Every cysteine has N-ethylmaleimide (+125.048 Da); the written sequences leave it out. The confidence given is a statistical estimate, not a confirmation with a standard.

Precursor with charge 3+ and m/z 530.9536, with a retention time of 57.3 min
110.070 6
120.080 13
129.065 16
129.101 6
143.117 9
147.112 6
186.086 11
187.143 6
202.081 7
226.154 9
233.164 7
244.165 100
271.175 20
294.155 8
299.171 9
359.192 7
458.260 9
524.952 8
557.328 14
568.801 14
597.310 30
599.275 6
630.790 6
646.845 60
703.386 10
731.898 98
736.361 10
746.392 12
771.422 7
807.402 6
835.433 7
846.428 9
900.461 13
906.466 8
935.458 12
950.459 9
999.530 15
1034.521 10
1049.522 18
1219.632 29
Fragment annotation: y1 +K = 147.112, y2 +P = 244.165, y3 +D = 359.192, y4 +V = 458.260, y5 +V = 557.328, y7 +DV = 771.422, y8 +E = 900.461, y9 +V = 999.530, y10(2+) +H = 568.801, y11(2+) +G = 597.310, y12(2+) +V = 646.845, y13(2+) +L = 703.386, y14(2+) +G = 731.898, b2 +GA = 129.065, b3 +G = 186.086, b4 +L = 299.171, b10 = 935.458, b11 +V = 1034.521, y1-H2O = 129.101, y2-H2O = 226.154, a4 = 271.175, precursor-H2O(3+) = 524.952, int(VGH) = 294.155, immonium H = 110.070
Suggested sequence: GAGLVGHVEDVVVDPK
Confidence: 0.99
Elemental formula: C70H115N19O23 | Precursor error: -1.5 ppm | Intensity explained: 76% | Bond coverage: 14 of 15 | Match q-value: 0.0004 | Observed mass: 1589.839 Da | Order not shown by the fragments: G1-A2

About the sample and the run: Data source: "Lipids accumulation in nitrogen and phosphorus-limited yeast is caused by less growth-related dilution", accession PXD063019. Organisms in this study: Yarrowia lipolytica and Rhodotorula toruloides. Recorded for this sample: strain: IFO0880; material: cells; method: label-free data-dependent acquisition, Orbitrap Fusion Lumos. Cleavage enzyme: trypsin. Fragmentation by HCD.